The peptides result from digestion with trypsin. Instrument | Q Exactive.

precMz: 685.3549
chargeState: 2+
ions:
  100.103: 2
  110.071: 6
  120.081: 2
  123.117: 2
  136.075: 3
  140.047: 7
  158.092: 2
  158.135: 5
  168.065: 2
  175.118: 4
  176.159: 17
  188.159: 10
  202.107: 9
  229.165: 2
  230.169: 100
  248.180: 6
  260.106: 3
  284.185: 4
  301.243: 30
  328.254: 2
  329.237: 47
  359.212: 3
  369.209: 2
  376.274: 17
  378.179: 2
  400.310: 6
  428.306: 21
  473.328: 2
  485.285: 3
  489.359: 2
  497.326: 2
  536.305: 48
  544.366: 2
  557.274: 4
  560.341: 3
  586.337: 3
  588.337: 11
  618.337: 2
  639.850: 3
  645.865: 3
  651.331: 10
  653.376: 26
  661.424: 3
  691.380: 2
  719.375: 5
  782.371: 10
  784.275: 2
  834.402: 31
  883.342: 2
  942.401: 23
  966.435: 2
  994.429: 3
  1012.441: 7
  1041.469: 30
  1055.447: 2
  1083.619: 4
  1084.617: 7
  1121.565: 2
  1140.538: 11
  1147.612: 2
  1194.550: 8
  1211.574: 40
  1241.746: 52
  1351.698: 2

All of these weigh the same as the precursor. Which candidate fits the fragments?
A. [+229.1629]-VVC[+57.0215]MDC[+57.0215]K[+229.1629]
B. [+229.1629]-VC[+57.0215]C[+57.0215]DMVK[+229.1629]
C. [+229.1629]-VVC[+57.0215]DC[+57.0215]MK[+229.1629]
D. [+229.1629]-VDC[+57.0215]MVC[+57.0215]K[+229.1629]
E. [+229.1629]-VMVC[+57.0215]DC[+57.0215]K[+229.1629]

Best fit: A

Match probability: 0.99
Marked peaks:
| m/z | ion |
|---|---|
| 230.17 | whole tag |
| 536.31 | y2 |
| 329.24 | b1 |
| 834.40 | b5 |
| 301.24 | a1 |
| 1041.47 | y6 |
| 942.40 | y5 |
| 428.31 | b2 |
| 376.27 | y1 |
| 588.34 | b3 |
| 651.33 | y3 |
| 782.37 | y4 |
| 400.31 | a2 |
| 719.38 | b4 |
| 560.34 | a3 |
| 260.11 | int VC[+57.0215] |
| 994.43 | b6 |
| 691.38 | a4 |
| 966.44 | a6 |